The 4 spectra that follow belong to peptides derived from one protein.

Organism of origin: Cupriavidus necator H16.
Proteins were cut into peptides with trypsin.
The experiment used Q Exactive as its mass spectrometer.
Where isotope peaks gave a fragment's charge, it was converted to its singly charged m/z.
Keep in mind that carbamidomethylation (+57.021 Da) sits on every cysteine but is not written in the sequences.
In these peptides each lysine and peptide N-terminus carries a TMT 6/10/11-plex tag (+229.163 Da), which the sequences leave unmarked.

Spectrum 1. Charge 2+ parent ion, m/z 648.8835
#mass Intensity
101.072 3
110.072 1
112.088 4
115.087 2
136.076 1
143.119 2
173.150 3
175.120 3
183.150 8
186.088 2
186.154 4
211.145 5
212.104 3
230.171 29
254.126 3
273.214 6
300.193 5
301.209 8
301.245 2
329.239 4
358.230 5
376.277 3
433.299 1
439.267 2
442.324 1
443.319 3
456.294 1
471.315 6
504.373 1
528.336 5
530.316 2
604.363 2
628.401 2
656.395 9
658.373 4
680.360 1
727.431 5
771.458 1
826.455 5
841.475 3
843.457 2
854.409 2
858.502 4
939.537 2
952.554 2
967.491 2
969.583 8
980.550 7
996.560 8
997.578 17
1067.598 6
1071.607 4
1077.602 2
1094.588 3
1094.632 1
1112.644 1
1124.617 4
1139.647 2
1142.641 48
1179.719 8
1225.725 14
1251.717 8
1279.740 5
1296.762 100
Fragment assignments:
- 300.193: y3
- 456.294: y4
- 826.455: y8
- 939.537: y9
- 996.560: y10
- 301.209: b1
- 358.230: b2
- 471.315: b3
- 528.336: b4
- 656.395: b5
- 727.431: b6
- 841.475: b7
- 997.578: b8
- 1094.632: b9
- 604.363: b10²⁺
- 439.267: y4-NH3
- 980.550: b8-NH3
- 1077.602: b9-NH3
- 273.214: a1
- 443.319: a3
- 628.401: a5
- 969.583: a8
- 1296.762: p
- 101.072: imm Q
- 112.088: imm R-NH3
- 230.171: intact tag
Top candidate: AGLGQANRPIA - 99%

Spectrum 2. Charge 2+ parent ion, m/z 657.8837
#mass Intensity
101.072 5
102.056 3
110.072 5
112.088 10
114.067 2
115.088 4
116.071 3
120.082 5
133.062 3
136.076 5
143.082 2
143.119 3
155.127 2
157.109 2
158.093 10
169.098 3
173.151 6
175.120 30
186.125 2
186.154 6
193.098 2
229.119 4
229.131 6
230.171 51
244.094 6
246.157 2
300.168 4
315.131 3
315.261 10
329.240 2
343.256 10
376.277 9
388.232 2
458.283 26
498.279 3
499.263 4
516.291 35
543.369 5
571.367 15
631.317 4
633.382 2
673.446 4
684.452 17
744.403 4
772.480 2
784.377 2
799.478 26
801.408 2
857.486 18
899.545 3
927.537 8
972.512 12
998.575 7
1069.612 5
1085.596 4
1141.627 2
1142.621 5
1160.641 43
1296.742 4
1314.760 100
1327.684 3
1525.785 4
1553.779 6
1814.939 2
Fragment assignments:
- 175.120: y1
- 246.157: y2
- 388.232: y4
- 516.291: y5
- 631.317: y6
- 744.403: y7
- 857.486: y8
- 972.512: y9
- 343.256: b1
- 458.283: b2
- 571.367: b3
- 684.452: b4
- 799.478: b5
- 927.537: b6
- 998.575: b7
- 1069.612: b8
- 157.109: y1-H2O
- 158.093: y1-NH3
- 229.131: y2-NH3
- 300.168: y3-NH3
- 499.263: y5-NH3
- 315.261: a1
- 543.369: a3
- 899.545: a6
- 1314.760: p
- 115.088: int AA-CO
- 143.082: int AA
- 229.119: int DL
- 244.094: int DQ
- 315.131: int DQA
- 101.072: imm Q
- 112.088: imm R-NH3
- 230.171: intact tag
Top candidate: IDLIDQAAAR - 99%

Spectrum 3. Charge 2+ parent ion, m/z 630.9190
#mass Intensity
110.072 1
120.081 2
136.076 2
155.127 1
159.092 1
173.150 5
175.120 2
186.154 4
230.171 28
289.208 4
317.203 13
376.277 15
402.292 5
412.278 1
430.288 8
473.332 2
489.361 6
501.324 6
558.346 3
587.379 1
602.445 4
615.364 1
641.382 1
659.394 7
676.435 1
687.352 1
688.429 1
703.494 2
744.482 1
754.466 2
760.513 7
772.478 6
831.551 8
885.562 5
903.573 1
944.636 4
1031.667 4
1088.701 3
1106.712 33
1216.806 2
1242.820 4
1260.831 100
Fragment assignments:
- 376.277: y1
- 489.361: y2
- 602.445: y3
- 703.494: y4
- 760.513: y5
- 831.551: y6
- 944.636: y7
- 317.203: b1
- 430.288: b2
- 501.324: b3
- 558.346: b4
- 659.394: b5
- 772.478: b6
- 885.562: b7
- 412.278: b2-H2O
- 641.382: b5-H2O
- 754.466: b6-H2O
- 289.208: a1
- 402.292: a2
- 473.332: a3
- 744.482: a6
- 1260.831: p
- 230.171: intact tag
Top candidate: SIAGTLLK - 99%

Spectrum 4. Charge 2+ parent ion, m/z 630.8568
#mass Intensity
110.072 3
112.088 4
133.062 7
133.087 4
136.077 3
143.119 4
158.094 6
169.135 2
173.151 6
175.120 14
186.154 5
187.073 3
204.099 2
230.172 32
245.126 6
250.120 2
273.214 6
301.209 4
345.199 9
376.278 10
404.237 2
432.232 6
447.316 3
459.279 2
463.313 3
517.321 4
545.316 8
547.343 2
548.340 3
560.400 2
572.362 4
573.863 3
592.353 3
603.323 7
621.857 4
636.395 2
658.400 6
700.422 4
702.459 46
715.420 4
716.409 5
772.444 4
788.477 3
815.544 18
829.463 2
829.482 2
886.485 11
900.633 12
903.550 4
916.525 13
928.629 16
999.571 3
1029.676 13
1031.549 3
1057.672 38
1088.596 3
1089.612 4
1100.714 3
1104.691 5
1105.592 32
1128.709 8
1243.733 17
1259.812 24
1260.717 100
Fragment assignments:
- 175.120: y1
- 603.323: y7
- 716.409: y8
- 916.525: y10
- 345.199: b1
- 432.232: b2
- 545.316: b3
- 658.400: b4
- 715.420: b5
- 772.444: b6
- 829.463: b7
- 886.485: b8
- 999.571: b9
- 158.094: y1-NH3
- 245.126: y2-NH3
- 404.237: a2
- 517.321: a3
- 621.857: p-H2O²⁺
- 1260.717: p
- 112.088: imm R-NH3
- 230.172: intact tag
Top candidate: DSLLGGGGLSR - 99%

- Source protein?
  ATP-dependent Clp protease ATP-binding subunit (clpC2, Q0K1F3).

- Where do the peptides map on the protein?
  DSLLGGGGLSR (49-59), SIAGTLLK (205-212), IDLIDQAAAR (479-488), AGLGQANRPIA (616-626).

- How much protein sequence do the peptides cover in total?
  Coverage: 40 of 924 residues, 4%.